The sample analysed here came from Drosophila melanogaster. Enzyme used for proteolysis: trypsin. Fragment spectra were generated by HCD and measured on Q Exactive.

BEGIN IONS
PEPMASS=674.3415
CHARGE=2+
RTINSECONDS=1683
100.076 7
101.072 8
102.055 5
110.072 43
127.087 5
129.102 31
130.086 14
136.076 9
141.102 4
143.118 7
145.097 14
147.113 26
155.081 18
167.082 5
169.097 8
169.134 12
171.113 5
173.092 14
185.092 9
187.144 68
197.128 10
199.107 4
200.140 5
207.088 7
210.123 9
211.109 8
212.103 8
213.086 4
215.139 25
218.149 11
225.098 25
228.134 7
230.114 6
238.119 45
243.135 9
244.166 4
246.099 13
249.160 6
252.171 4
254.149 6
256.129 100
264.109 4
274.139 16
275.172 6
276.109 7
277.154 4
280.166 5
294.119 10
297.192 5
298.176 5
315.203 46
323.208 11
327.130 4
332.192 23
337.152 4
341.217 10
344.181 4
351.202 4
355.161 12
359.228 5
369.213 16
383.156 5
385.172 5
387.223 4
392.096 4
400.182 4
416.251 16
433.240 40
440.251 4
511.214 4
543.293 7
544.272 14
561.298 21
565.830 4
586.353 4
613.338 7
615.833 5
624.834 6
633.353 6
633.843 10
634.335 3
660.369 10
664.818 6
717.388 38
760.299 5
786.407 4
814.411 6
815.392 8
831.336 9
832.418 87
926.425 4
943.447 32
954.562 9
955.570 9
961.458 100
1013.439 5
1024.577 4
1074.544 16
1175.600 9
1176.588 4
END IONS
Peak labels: 147.113 y1 +K; 218.149 y2 +A; 275.172 y3 +G; 332.192 y4 +G; 433.240 y5 +T; 561.298 y6 +Q; 660.369 y7 +V; 717.388 y8 +G; 832.418 y9 +N(deam); 961.458 y10 +E; 1074.544 y11 +I; 1175.600 y12 +T; 173.092 b2 +AT; 274.139 b3 +T; 387.223 b4 +I; 129.102 y1-H2O; 130.086 y1-NH3; 200.140 y2-H2O; 543.293 y6-H2O; 544.272 y6-NH3; 814.411 y9-H2O; 815.392 y9-NH3; 943.447 y10-H2O; 155.081 b2-H2O; 256.129 b3-H2O; 369.213 b4-H2O; 145.097 a2; 359.228 a4; 187.144 internal TI-CO; 197.128 internal TI-H2O; 212.103 internal QT-H2O; 215.139 internal TI; 228.134 internal VQ; 230.114 internal QT; 243.135 internal IE; 344.181 internal TIE; 400.182 internal N(deam)GVQ; 101.072 Q immonium; 102.055 E immonium
Best candidate: ATTIEN(deam)GVQTGGAK [99%]
Modified residues: deamidation on N6 | Formula: C55H94N16O23 | Precursor error: +0.5 ppm | Bond coverage: 12 of 13 | Neutral mass: 1346.668 Da | Stretches of unproven order: A1-T2